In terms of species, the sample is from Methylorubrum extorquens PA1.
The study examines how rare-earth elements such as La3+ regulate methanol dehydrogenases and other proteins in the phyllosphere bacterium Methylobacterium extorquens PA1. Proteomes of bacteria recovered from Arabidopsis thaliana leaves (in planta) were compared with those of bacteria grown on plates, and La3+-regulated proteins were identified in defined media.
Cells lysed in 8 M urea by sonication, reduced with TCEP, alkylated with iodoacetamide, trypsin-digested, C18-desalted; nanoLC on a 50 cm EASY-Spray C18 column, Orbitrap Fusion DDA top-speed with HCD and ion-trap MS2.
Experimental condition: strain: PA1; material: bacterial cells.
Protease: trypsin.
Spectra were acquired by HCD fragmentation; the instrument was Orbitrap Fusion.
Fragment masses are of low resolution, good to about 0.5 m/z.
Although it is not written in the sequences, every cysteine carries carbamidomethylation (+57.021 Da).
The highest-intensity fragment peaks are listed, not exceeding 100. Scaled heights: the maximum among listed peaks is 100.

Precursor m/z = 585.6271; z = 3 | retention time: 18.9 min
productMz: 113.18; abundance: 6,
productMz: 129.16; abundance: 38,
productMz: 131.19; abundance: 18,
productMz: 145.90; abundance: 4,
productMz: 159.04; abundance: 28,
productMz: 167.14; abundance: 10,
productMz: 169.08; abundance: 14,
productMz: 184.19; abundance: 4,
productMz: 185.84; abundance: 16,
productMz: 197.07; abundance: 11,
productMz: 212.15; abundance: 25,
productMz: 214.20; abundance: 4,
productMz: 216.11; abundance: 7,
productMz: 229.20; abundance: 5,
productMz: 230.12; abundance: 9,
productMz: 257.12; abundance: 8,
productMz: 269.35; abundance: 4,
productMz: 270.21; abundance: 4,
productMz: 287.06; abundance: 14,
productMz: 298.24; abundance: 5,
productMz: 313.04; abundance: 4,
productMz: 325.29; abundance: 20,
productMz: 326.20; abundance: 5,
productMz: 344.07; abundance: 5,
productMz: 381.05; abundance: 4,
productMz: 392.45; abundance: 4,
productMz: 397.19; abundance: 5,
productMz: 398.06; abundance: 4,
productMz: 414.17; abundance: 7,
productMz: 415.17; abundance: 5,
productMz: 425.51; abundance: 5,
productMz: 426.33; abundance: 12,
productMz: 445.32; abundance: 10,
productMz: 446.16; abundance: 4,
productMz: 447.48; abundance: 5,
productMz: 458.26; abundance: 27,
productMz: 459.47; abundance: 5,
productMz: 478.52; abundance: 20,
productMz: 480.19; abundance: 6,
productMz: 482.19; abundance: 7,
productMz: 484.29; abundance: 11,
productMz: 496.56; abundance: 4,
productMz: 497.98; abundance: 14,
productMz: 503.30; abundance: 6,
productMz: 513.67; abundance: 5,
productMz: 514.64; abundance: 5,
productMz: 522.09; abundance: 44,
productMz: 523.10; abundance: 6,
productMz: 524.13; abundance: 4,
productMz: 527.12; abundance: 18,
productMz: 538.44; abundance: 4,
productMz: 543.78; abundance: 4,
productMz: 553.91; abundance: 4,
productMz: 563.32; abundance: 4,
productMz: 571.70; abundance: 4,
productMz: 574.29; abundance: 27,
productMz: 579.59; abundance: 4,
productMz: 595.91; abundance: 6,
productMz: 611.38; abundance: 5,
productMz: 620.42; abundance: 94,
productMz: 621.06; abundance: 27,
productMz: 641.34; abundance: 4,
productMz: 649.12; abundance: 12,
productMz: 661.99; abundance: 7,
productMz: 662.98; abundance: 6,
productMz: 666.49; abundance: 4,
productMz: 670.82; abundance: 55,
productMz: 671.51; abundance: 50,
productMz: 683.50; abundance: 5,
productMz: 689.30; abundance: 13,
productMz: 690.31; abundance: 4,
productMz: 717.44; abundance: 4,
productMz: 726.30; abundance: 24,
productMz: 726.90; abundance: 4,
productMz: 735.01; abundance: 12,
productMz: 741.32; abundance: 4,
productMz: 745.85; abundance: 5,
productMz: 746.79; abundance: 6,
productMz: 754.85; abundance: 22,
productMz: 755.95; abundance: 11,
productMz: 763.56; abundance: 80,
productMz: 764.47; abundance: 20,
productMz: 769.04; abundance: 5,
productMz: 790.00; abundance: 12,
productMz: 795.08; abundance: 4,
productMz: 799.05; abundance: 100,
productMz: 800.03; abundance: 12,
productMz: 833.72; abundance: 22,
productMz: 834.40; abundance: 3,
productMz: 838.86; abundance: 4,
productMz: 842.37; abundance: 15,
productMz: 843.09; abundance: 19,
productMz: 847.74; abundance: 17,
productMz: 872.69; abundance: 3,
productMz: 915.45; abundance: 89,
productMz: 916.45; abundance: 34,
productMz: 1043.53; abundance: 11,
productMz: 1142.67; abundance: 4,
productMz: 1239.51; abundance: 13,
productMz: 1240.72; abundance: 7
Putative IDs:
- ASAGQTPVKPEDEAQAR (99%)
Elemental formula: C72H119N23O28
Mass error: -0.0 ppm
Matched intensity: 52%
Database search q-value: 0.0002
From protein: NADH-quinone oxidoreductase, E subunit (Mchl_1210, B7KQ62)
Species: Methylorubrum extorquens
Precursor neutral mass: 1753.859 Da
Order taken from the database: P10-E11, A14-R17
Peak identities: y4 at 445.32, y5 at 574.29, y6 at 689.30, y8 at 915.45, y8^2+ at 458.26, y9 at 1043.53, y9^2+ at 522.09, y10 at 1142.67, y11 at 1239.51, y11^2+ at 620.42, y12^2+ at 670.82, y13^2+ at 735.01, y14^2+ at 763.56, y15^2+ at 799.05, y16^2+ at 842.37, b2 at 159.04, b3 at 230.12, b4 at 287.06, y15-H2O^2+ at 790.00, b3-H2O at 212.15, b5-H2O at 397.19, a2 at 131.19, y4 13C at 446.16, y6 13C at 690.31, y8 13C at 916.45